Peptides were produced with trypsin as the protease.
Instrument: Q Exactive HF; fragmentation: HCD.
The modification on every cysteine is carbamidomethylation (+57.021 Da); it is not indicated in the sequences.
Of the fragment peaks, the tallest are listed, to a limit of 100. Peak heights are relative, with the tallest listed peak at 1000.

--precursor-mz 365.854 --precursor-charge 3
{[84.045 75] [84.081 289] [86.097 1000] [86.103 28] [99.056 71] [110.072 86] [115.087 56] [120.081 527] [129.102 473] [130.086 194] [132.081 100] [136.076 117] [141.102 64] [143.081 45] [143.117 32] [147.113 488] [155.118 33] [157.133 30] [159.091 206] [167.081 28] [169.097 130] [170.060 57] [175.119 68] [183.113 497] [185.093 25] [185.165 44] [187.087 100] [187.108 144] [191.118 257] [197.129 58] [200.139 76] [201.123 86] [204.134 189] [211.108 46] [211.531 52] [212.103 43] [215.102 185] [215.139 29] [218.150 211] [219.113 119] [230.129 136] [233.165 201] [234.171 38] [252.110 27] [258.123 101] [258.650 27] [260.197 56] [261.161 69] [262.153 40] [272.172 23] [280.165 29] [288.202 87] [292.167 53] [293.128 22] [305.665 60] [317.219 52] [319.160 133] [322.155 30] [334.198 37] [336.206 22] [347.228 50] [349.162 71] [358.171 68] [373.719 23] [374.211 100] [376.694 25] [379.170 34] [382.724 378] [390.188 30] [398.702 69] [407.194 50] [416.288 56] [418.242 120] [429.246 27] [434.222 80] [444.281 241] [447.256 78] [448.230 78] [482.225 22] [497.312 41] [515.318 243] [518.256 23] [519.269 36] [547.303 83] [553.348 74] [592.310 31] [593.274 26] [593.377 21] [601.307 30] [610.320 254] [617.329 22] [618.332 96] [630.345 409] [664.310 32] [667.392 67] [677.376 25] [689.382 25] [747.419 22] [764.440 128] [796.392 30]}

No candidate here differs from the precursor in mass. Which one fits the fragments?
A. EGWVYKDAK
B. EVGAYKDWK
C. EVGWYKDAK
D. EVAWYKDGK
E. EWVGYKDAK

Candidate D. Series b and y, matched ions: 2 for A, 2 for B, 3 for C, 9 for D and 2 for E.

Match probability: 99%
Peak assignments: 147.11 is y1 | 204.13 is y2 | 319.16 is y3 | 447.26 is y4 | 610.32 is y5 | 305.67 is y5^2+ | 796.39 is y6 | 398.70 is y6^2+ | 434.22 is y7^2+ | 129.10 is y1-18 | 130.09 is y1-17 | 187.11 is y2-17 | 429.25 is y4-18 | 592.31 is y5-18 | 390.19 is y6-17^2+ | 211.11 is b2-18 | 201.12 is a2 | 407.19 is internal YKD | 593.27 is internal WYKD | 84.05 is imm. E-18 | 84.08 is imm. K-17 | 136.08 is imm. Y | 159.09 is imm. W
Probably mixed in: IFAPNHVVAK (3+), giving 218.15 is y2 | 261.16 is b2 | 317.22 is y3 | 416.29 is y4 | 553.35 is y5 | 667.39 is y6 | 764.44 is y7